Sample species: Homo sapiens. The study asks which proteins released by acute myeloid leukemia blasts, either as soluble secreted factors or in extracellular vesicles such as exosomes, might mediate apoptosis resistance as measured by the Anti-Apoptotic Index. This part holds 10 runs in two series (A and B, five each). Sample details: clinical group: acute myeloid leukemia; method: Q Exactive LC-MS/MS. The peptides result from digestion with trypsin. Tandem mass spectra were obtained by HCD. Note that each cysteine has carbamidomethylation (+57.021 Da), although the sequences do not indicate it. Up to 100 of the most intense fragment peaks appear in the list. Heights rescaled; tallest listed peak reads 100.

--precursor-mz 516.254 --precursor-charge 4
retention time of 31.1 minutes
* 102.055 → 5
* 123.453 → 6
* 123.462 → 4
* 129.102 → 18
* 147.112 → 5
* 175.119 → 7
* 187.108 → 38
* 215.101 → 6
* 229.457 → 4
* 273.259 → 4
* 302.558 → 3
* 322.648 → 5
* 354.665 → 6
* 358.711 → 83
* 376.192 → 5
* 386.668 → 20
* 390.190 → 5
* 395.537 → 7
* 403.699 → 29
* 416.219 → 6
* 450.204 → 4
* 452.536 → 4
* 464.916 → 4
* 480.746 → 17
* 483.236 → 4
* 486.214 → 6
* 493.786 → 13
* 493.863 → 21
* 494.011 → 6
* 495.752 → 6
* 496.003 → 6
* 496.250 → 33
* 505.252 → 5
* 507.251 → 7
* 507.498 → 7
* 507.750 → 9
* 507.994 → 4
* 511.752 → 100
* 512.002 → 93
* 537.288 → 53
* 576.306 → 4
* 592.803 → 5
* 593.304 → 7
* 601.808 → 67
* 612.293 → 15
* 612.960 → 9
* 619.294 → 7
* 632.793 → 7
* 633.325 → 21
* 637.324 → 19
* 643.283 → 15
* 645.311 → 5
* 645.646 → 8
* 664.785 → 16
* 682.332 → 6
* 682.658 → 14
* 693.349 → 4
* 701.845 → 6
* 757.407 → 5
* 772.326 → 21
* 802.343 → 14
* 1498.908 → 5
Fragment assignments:
  102.055 imm. E
  175.119 y1
  358.711 y5++
  386.668 b6-NH3++
  416.219 y6++
  480.746 y7++
  486.214 b8-H2O++
  496.250 b4-NH3
  511.752 prec-H2O++++
  512.002 prec-NH3++++
  537.288 y8++
  592.803 y9-H2O++
  593.304 y9-NH3++
  601.808 y9++
  612.293 y14+++
  637.324 y10++
  643.283 b5-NH3
  645.311 y15+++
  645.646 y15+++ M+1
  664.785 b11-H2O++
  701.845 y11++
  772.326 b6-NH3
Best candidate: QVREM[Oxidation]EAELEDERKQR (0.99)
PTMs: oxidation on M5; Monoisotopic mass: 2060.9909 Da; Measured neutral mass: 2060.987 Da; Order not shown by the fragments: R3-M5, E12-Q15